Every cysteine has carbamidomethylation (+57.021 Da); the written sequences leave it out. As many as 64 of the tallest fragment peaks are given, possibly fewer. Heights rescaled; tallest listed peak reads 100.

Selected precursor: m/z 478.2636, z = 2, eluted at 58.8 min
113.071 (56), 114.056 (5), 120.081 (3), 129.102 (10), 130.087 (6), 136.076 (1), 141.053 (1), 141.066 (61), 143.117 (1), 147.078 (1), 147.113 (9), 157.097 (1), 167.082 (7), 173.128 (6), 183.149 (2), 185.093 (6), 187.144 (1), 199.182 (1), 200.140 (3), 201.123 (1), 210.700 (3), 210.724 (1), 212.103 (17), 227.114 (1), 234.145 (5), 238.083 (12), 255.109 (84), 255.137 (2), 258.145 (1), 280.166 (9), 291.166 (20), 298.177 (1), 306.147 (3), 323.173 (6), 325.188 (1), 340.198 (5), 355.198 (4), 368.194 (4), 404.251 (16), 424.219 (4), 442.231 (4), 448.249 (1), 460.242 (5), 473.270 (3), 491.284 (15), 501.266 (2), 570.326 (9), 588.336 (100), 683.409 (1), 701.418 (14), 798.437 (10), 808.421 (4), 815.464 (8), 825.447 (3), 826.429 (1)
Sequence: [+43.0058]-PNLPSLGSK (prob. 65%)
Measured neutral mass: 954.513 Da
Identified fragments:
588.336: y6
255.109: b2
141.066: b1
113.071: a1
291.166: y3
404.251: y4
491.284: y5
701.418: y7
238.083: b2-NH3
798.437: y8-NH3
129.102: y1-H2O
280.166: int. LPS-H2O
570.326: y6-H2O
147.113: y1
815.464: y8
167.082: int. PS-H2O
173.128: int. SL-CO
185.093: int. PS
130.087: y1-NH3
234.145: y2
340.198: a3
442.231: int. PSLGS
355.198: int. PSLG
368.194: b3
473.270: y5-H2O
298.177: int. LPS
325.188: int. NLP
683.409: y7-H2O
157.097: int. PS-CO
201.123: int. SL
258.145: int. SLG
227.114: a2

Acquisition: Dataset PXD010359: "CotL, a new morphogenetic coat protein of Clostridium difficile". Organism: Clostridioides difficile 630. Conditions of this sample: strain: 630; material: spores; extract: total spore proteins, urea 8 M. Protease: trypsin. The fragmentation method was HCD, and the measurements were made on Q Exactive HF.